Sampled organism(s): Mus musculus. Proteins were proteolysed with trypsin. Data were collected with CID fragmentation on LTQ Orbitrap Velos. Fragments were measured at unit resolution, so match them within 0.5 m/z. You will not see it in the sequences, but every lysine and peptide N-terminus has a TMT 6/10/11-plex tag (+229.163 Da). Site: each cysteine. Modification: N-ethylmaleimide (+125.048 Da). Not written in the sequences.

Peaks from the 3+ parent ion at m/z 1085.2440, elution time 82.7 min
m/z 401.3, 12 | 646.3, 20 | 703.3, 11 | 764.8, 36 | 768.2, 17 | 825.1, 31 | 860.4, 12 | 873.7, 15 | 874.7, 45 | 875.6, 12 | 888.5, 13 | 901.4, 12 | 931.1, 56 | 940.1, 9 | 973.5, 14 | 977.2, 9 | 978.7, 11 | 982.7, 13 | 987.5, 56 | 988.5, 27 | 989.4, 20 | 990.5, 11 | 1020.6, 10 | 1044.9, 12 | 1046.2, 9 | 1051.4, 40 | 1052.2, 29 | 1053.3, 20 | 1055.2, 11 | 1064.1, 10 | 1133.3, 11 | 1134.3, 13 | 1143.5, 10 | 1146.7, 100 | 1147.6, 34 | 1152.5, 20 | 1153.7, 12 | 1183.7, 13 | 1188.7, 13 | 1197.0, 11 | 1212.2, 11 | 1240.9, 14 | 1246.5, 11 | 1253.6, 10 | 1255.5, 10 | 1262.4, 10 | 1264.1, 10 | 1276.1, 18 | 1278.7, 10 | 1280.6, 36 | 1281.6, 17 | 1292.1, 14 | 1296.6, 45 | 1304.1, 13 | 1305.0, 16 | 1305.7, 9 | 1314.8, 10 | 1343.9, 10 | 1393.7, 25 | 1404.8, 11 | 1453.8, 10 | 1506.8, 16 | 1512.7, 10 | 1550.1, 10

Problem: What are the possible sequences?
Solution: TDFKPEDENNVLIQYTNACVK
Probability correct: 99%

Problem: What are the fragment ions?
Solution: 987.5 -> b13++, 931.1 -> b12++, 874.7 -> b11++, 1051.4 -> b14++, 1280.6 -> y8, 825.1 -> b10++, 1393.7 -> y9, 1152.5 -> y7, 646.3 -> b7++, 1276.1 -> b18++, 768.2 -> b9++, 1281.6 -> y8 M+1, 1506.8 -> y10, 1240.9 -> b17++, 888.5 -> y5, 1183.7 -> b16++, 860.4 -> y12++, 1153.7 -> y7 M+1, 1133.3 -> b15++, 978.7 -> b13-H2O++, 703.3 -> y3, 1404.8 -> y19++